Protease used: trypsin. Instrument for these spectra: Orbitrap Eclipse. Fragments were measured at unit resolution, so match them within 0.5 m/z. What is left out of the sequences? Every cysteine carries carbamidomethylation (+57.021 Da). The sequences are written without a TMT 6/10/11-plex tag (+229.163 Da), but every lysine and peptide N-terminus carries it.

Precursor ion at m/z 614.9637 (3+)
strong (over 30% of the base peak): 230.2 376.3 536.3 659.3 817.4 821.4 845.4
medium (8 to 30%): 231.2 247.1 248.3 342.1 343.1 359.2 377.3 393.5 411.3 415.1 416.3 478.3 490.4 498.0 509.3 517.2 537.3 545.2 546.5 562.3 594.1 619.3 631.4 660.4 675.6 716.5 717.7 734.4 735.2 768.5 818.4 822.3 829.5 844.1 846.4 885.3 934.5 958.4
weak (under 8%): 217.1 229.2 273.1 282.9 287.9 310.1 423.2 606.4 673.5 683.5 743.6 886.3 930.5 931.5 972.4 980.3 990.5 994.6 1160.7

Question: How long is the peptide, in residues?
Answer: It contains 11 residues.

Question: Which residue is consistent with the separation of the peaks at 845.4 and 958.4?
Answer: That is a gap of 113.0, so it matches leucine or isoleucine (L/I) (residue mass 113.1).

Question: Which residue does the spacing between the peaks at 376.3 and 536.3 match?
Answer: They sit 160.0 apart, and that matches cysteine (C) with carbamidomethylation (residue mass 160.0).

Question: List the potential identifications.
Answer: GEENWLSDM[Oxidation]CK, probability 99%

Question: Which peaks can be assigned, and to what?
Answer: 376.3 [y1]; 416.3 [b2]; 423.2 [b5(2+)]; 536.3 [y2]; 545.2 [b3]; 659.3 [b4]; 660.4 [b4 iso1]; 683.5 [y3]; 734.4 [b10(2+)]; 845.4 [b5]; 846.4 [b5 iso1]; 885.3 [y5]; 886.3 [y5 iso1]; 958.4 [b6]; 1160.7 [b8]

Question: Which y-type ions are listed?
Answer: y1, y2, y3 and y5.